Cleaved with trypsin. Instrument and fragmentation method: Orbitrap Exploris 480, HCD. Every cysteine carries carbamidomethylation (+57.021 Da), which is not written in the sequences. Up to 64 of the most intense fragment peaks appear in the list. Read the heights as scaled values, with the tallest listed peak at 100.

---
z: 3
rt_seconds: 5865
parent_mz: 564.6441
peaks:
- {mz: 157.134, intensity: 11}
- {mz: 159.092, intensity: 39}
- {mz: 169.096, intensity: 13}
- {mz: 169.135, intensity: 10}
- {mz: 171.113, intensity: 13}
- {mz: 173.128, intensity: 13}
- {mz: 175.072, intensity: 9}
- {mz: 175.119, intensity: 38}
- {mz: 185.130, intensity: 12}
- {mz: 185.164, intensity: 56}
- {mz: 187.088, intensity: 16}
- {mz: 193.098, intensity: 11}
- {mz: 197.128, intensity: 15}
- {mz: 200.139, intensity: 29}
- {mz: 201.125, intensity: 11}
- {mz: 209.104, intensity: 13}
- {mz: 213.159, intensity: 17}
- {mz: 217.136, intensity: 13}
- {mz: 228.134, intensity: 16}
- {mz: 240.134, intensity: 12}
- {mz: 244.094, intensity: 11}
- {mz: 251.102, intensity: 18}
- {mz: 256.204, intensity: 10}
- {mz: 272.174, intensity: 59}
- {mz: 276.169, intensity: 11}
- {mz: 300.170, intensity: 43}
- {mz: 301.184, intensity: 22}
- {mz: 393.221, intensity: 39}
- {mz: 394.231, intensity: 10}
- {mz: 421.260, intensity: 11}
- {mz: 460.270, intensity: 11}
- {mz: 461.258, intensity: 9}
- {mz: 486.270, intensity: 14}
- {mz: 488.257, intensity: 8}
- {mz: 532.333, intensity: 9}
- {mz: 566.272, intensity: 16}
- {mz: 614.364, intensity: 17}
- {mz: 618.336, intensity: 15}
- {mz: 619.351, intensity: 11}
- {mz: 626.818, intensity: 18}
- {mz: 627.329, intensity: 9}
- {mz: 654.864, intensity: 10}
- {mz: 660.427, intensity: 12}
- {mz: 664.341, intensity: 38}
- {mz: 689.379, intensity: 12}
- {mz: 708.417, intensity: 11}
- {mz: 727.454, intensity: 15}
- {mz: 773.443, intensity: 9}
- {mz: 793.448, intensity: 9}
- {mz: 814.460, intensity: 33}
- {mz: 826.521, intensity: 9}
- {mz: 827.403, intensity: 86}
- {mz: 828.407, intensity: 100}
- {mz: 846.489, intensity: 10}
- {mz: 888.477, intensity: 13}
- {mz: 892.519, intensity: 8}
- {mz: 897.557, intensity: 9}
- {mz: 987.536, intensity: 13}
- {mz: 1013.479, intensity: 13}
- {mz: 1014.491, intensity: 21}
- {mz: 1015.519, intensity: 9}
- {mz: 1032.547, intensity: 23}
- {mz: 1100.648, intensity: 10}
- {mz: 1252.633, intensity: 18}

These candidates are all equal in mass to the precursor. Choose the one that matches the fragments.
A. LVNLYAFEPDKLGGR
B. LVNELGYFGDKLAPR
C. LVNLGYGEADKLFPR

C, namely LVNLGYGEADKLFPR. b and y ion matches: 4 for A, 3 for B and 10 for C.

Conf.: 99%
Matched peaks: y2 at 272.174, a2 at 185.164, y1 at 175.119, y9 at 1032.547, b10-18 at 1014.491, y11 at 1252.633, y11(2+) at 626.818, b2 at 213.159, y5 at 660.427, y7 at 846.489, y4 at 532.333, y9-17 at 1015.519, y8(2+) at 488.257